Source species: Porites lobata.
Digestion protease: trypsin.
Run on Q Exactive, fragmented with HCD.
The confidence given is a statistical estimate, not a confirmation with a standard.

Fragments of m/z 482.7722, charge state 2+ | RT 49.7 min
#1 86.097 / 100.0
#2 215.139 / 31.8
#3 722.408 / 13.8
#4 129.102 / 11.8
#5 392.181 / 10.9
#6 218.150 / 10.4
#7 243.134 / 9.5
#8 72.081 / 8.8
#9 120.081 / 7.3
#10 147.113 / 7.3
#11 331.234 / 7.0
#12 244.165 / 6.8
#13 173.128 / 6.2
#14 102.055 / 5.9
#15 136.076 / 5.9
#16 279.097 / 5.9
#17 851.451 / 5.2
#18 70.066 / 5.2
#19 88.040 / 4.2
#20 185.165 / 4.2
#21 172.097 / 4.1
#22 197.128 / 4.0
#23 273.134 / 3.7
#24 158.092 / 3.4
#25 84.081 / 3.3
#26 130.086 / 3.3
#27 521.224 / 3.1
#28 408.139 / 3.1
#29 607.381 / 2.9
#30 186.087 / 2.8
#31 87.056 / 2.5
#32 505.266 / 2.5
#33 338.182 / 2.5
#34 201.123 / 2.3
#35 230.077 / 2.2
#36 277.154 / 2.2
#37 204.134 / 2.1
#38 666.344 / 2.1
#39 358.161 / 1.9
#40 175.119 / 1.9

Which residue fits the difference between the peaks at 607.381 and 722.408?
The gap equals 115.027 and corresponds to aspartate (D), which has a residue mass of 115.027.

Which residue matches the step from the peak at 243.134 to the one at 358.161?
The gap amounts to 115.027; the matching residue is aspartate (D) at residue mass 115.027.

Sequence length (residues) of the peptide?
8 residues.

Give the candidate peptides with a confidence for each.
{"LEDYLIAK": "confident"}

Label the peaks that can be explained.
84.081 immonium K-NH3, 86.097 immonium L/I, 88.040 immonium D, 102.055 immonium E, 129.102 y1-H2O, 130.086 y1-NH3, 136.076 immonium Y, 147.113 y1, 201.123 y2-NH3, 215.139 a2, 218.150 y2, 243.134 b2, 277.154 YL internal, 279.097 DY internal, 331.234 y3, 358.161 b3, 392.181 DYL internal, 408.139 EDY internal, 505.266 DYLI internal, 521.224 b4, 607.381 y5, 722.408 y6, 851.451 y7

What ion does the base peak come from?
The ion observed at m/z 86.097 is immonium L/I. It represents the immonium ion of leucine or isoleucine.

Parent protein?
14-3-3 domain-containing protein (PLOB_00047454, A0ABN8PS27), residues 100 to 107.

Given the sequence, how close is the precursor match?
The theoretical m/z is 482.7711, which gives an error of +2.2 ppm.